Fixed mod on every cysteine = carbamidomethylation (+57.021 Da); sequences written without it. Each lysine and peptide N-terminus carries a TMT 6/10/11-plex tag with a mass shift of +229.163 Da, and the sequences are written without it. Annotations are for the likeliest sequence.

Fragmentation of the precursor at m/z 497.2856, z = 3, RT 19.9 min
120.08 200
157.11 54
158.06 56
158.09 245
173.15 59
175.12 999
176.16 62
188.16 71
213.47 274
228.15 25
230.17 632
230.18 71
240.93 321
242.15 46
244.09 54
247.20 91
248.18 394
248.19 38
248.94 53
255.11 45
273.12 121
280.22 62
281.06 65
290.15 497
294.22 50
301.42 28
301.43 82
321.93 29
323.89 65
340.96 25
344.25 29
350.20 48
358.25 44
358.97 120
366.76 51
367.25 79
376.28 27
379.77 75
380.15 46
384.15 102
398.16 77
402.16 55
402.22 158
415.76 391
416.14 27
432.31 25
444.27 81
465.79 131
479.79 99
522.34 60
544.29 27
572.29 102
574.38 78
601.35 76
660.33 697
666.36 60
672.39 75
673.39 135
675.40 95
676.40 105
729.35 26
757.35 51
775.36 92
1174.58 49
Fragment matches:
m/z 175.12: y_1
m/z 660.33: y_5
m/z 230.17: cleaved tag
m/z 415.76: b_3²⁺
m/z 158.09: y_1-NH3
m/z 775.36: y_6
m/z 402.16: y_3-NH3
m/z 157.11: y_1-H2O
m/z 757.35: y_6-H2O
m/z 294.22: b_1²⁺
m/z 358.25: b_2²⁺
Best hit: KQDLQDER
How sure: 0.60
Competing matches: KQDLQEDR (prob. 0.30)
These differ by one swap of neighbours.
Neutral mass: 1488.835 Da

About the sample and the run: The sample comes from Mus musculus. Sample details: run type: fraction series; material: hippocampus; time: 12 months of age; extract: RIPA-insoluble fraction (8 M urea, 2% SDS); tmt mix: wild type and N40K transgenic; fraction: 35. For digestion, trypsin was used. The instrument in this experiment was Q Exactive HF; ions were fragmented by HCD.